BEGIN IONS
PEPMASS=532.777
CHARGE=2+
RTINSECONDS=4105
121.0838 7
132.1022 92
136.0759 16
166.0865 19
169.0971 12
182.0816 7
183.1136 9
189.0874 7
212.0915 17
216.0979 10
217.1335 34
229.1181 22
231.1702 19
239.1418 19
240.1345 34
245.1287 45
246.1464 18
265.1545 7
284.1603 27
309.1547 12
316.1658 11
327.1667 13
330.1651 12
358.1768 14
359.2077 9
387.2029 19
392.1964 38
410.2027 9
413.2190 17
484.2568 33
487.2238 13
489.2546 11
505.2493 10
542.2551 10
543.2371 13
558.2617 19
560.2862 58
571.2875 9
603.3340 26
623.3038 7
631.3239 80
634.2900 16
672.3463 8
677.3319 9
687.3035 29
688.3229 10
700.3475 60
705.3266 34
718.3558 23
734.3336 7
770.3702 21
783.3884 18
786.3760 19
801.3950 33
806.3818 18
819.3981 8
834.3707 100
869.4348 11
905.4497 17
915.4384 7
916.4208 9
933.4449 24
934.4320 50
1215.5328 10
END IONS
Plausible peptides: {"FPFPAASTNL": 0.55, "PFFPAASTNL": 0.40}
Observed mass: 1063.539 Da
Matched peaks under the best match:
y1: 132.1022
b6: 631.3239
b7-H2O: 700.3475
b5: 560.2862
b2: 245.1287
b3: 392.1964
a2: 217.1335
int PAA: 240.1345
b8-H2O: 801.3950
int PFPAA: 484.2568
b9: 933.4449
b7: 718.3558
y2-NH3: 229.1181
int FPAA: 387.2029
y2: 246.1464
int PFPA: 413.2190
a9: 905.4497
int PAAS: 327.1667
y3-NH3: 330.1651
int PA: 169.0971
b4: 489.2546
int FPA: 316.1658
int PAASTN: 542.2551
int TN: 216.0979
b9-NH3: 916.4208
int PFPAAS: 571.2875
b8: 819.3981
int ST: 189.0874
b9-H2O: 915.4384

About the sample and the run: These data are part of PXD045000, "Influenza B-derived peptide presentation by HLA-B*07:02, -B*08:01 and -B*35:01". Sample from Homo sapiens. Sample details: strain: C1R.B*35:01; material: B-lymphoblastoid cells; genotype: transfected with HLA-B*35:01; treatment: uninfected; extract: HLA class I peptides immunopurified with W6/32 antibody; fraction: pool 6. Enzyme field: none; sample not digested. Analysis was carried out on Q Exactive.